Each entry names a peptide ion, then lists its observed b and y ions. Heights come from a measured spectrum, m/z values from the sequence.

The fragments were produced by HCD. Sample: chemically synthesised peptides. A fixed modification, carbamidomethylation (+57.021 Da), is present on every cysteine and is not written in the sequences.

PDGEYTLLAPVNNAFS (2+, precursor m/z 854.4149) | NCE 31
213.087 11 b2
253.118 31 y2
270.108 10 b3
324.155 2 y3
399.151 62 b4
552.241 7 y5
562.214 35 b5
651.310 2 y6
663.262 22 b6
748.362 100 y7
776.346 35 b7
819.400 40 y8
889.430 30 b8
932.484 10 y9
960.467 40 b9
1057.520 2 b10
1156.589 5 b11
1270.631 2 b12
1384.674 2 b13
1455.711 3 b14

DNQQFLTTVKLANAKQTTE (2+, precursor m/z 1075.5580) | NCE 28
358.136 33 b3
478.214 33 y4
486.194 67 b4
606.309 33 y5
633.263 83 b5
677.346 17 y6
746.347 33 b6
791.389 33 y7
847.394 17 b7
862.427 33 y8
896.994 33 y16 2+
900.984 100 b16 2+
951.508 50 b17 2+
975.511 50 y9
1002.031 50 b18 2+
1018.045 100 y18 2+
1103.605 67 y10
1202.674 17 y11
1288.690 33 b11
1303.722 17 y12
1404.769 33 y13

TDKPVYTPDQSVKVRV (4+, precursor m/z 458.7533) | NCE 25
217.082 3 b2
343.201 18 y9 3+
352.684 3 b6 2+
373.256 2 y3
376.884 4 y10 3+
403.208 5 b7 2+
408.259 5 y7 2+
465.772 7 y8 2+
496.612 2 y13 3+
501.351 3 y4
514.298 100 y9 2+
539.310 3 y14 3+
541.298 8 b5
564.822 20 y10 2+
577.653 3 y15 3+
646.354 3 y11 2+
687.451 2 y6
704.361 10 b6
744.414 2 y13 2+
805.409 1 b7
815.510 1 y7

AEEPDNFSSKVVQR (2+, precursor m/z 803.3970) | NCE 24
175.119 3 y1
201.087 11 b2
330.130 5 b3
402.246 9 y3
501.314 3 y4
532.796 12 y9 2+
629.409 2 y5
638.836 100 y11 2+
656.252 2 b6
703.357 43 y12 2+
767.878 3 y13 2+
950.542 3 y8
1064.585 6 y9
1204.548 6 b11
1276.664 11 y11

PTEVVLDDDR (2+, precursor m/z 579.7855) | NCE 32
175.119 32 y1
199.108 42 b2
290.146 61 y2
328.150 55 b3
405.173 27 y3
427.219 43 b4
520.200 26 y4
526.287 11 b5
633.284 71 y5
639.371 3 b6
732.352 100 y6
831.421 65 y7
869.425 1 b8
960.463 83 y8
1061.511 69 y9

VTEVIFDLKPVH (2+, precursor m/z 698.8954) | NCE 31
156.077 63 y1
201.123 38 b2
330.166 83 b3
352.198 100 y3
429.234 51 b4
480.293 22 y4
484.782 18 y8 2+
534.316 10 y9 2+
593.377 36 y5
598.837 10 y10 2+
649.361 10 y11 2+
708.404 31 y6
804.414 9 b7
855.472 100 y7
968.556 67 y8
1067.625 24 y9
1196.667 17 y10